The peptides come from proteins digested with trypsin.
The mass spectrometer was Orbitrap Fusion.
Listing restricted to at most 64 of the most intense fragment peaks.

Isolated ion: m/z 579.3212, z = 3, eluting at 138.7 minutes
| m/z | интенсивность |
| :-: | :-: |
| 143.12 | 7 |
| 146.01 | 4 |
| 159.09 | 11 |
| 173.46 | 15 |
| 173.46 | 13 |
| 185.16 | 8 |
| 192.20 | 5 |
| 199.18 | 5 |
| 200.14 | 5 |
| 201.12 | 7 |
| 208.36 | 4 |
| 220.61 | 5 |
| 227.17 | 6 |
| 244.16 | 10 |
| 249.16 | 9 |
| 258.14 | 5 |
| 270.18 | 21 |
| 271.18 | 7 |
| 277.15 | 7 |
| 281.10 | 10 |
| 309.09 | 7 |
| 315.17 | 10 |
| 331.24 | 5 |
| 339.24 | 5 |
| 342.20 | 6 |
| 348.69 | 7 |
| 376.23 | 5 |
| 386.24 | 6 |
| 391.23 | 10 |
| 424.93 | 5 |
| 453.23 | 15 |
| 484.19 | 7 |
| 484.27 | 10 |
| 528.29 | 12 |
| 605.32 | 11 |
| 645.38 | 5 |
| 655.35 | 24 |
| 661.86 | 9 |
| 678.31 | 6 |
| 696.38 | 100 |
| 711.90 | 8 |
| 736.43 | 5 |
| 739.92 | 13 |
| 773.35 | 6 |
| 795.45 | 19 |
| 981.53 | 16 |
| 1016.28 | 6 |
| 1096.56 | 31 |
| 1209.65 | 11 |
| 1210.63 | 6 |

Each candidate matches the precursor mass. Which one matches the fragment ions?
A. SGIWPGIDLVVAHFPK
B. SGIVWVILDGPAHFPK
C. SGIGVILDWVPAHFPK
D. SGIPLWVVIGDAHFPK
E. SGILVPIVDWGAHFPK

Pick C, SGIGVILDWVPAHFPK. Matched b and y ions by option: 5 for A, 8 for B, 14 for C, 5 for D and 5 for E.

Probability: 99%
Annotation: 244.16 = y2+; 391.23 = y3+; 528.29 = y4+; 696.38 = y6+; 348.69 = y6++; 795.45 = y7+; 981.53 = y8+; 1096.56 = y9+; 1209.65 = y10+; 605.32 = y10++; 661.86 = y11++; 739.92 = y13++; 258.14 = b3+; 315.17 = b4+; 199.18 = int. IL-CO; 227.17 = int. IL; 270.18 = int. IGV; 342.20 = int. ILD; 453.23 = int. PAHF; 159.09 = immonium W